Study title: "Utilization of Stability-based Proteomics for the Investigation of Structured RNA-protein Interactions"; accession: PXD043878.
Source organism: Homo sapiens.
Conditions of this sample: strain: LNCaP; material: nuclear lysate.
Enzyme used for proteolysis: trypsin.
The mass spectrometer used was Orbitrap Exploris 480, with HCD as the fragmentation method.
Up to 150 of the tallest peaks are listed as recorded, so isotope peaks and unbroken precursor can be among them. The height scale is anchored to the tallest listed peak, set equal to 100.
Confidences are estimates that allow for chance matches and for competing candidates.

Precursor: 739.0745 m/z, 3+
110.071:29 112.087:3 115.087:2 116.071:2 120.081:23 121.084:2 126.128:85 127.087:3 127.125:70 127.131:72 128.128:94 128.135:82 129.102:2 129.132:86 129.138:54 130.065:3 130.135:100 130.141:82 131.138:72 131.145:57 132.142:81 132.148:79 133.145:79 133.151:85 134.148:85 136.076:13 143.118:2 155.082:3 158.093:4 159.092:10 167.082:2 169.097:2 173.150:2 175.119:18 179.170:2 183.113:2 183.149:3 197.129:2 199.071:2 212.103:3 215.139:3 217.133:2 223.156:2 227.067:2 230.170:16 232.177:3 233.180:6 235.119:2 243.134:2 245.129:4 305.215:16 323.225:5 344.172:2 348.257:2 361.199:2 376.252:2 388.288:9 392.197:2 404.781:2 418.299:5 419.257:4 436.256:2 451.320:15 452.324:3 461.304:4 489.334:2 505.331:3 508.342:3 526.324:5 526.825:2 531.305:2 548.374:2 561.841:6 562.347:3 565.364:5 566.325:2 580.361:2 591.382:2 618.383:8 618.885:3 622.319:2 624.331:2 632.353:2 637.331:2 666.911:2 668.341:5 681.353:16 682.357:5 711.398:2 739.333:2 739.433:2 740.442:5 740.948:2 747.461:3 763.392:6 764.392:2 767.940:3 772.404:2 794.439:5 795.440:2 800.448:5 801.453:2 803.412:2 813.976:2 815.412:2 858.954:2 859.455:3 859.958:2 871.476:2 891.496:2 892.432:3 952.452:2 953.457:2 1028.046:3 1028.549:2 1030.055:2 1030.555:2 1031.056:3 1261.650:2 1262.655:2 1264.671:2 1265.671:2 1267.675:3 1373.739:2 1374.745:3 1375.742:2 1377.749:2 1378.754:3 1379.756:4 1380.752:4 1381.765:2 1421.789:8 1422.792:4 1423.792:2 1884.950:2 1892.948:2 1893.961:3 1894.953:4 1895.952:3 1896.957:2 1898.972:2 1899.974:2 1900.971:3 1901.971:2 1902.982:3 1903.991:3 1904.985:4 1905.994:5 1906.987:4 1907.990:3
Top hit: (tmtpro)-NFDIPK(tmtpro)EMTGIWR, secure, 99%
Modified residues: a TMTpro tag on the N-terminus and a TMTpro tag on K6
Molecular formula: C89[13C]14H161N21[15N]4O26S
Calculated mass: 2214.2116 Da
Error: -4.5 ppm
Bond coverage: 12 of 12
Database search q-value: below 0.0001
Protein match: Chloride intracellular channel protein 4 (CLIC4, Q9Y696)
Organism: Homo sapiens
Labelled peaks:
reporter ion	130.135
reporter ion	128.128
reporter ion	129.132
reporter ion	133.151
reporter ion	126.128
reporter ion	134.148
reporter ion	130.141
reporter ion	128.135
reporter ion	132.142
reporter ion	133.145
reporter ion	132.148
reporter ion	131.138
reporter ion	127.131
reporter ion	127.125
reporter ion	131.145
reporter ion	129.138
Imm-F	120.081
y1	175.119
cleaved tag	305.215
b3	681.353
Imm-W	159.092
y9	1421.789
y6	763.392
b3+i	682.357
b4	794.439
b1	419.257
y9+i	1422.792
y1-17	158.093
y7	892.432
y10^2	767.940
Imm-R-17	112.087
y5	632.353
b4+i	795.440
y2	361.199
y2-17	344.172
y4	531.305
Imm-F+i	121.084
b2	566.325
y9+2i	1423.792
y6+i	764.392
y9^2	711.398
b10^2	871.476
b5	891.496